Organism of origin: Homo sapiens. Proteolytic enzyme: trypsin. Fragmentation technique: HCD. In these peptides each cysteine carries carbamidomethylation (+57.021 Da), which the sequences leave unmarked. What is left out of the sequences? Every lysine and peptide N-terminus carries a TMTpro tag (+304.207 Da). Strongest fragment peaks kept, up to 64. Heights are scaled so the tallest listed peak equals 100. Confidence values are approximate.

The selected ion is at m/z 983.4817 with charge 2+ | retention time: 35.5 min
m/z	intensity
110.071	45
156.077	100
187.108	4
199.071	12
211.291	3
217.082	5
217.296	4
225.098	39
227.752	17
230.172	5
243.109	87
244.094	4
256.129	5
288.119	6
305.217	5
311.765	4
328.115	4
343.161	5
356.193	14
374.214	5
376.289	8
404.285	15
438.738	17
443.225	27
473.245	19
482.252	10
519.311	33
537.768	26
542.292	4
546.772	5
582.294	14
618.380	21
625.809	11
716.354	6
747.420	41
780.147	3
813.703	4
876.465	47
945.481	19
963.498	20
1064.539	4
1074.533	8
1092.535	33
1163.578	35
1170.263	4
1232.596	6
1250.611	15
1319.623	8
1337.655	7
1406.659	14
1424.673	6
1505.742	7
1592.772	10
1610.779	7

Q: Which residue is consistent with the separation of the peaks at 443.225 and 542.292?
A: That is a gap of 99.067, so it matches valine (V) (residue mass 99.068).

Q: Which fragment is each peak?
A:
m/z 156.077: y1
m/z 243.109: y2
m/z 356.193: y3
m/z 443.225: y4
m/z 542.292: y5
m/z 716.354: y7
m/z 404.285: b1
m/z 519.311: b2
m/z 618.380: b3
m/z 747.420: b4
m/z 876.465: b5
m/z 963.498: b6
m/z 1092.535: b7
m/z 1163.578: b8
m/z 1250.611: b9
m/z 1337.655: b10
m/z 1424.673: b11
m/z 1610.779: b13
m/z 225.098: y2-H2O
m/z 945.481: b6-H2O
m/z 1074.533: b7-H2O
m/z 1232.596: b9-H2O
m/z 1319.623: b10-H2O
m/z 1406.659: b11-H2O
m/z 1505.742: b12-H2O
m/z 1592.772: b13-H2O
m/z 376.289: a1
m/z 1064.539: a7
m/z 187.108: int SV
m/z 199.071: int ES-H2O
m/z 217.082: int ES
m/z 288.119: int SEA
m/z 110.071: Imm-H
m/z 305.217: intact tag

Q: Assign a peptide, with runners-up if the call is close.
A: VDVEESEASSSVSISH
Confidence in the match: 99%
Other possibilities: -

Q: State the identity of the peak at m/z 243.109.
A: Assignment for m/z 243.109: y2, i.e. the last 2 residues (SH), charge 1+.